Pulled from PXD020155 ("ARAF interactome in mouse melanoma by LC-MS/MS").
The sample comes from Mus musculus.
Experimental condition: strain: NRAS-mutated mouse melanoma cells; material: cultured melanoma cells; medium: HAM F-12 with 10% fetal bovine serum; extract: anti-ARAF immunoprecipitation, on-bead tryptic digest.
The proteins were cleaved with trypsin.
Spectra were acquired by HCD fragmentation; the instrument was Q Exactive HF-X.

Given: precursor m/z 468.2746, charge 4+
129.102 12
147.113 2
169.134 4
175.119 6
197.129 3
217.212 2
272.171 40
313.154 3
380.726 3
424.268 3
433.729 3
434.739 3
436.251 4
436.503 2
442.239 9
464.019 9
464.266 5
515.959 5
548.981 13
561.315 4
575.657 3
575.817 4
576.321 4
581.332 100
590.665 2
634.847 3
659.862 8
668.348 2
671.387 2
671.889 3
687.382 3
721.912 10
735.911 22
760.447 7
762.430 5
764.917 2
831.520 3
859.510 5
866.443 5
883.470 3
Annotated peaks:
- y1 +R, 175.12
- y2 +P, 272.17
- y8, 883.47
- y8²⁺, 442.24
- y11²⁺ +PAV, 575.82
- y13²⁺ +PA, 659.86
- y15³⁺ +AR, 515.96
- y16³⁺ +V, 548.98
- y17³⁺ +P, 581.33
- y17⁴⁺, 436.25
- y6-NH3, 668.35
- y8-NH3, 866.44
- y8-NH3²⁺, 433.73
- y15-NH3²⁺, 764.92
- precursor-NH3⁴⁺, 464.02
- int(PV-CO), 169.13
- int(PV), 197.13
- int(PVAR), 424.27
- y17⁴⁺ iso1, 436.50
- precursor-NH3⁴⁺ iso1, 464.27
- y11²⁺ iso1, 576.32
First choice: KPVARPAPAVPTGAREPR (90%)
Modified residues: none; Chemical formula: C82H140N28O22; Calculated mass: 1869.0697 Da; Mass error: -0.2 ppm; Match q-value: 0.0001; Species: Mus musculus; Order taken from the database: A4-R5, P6-A7, P8-V10, P11-E16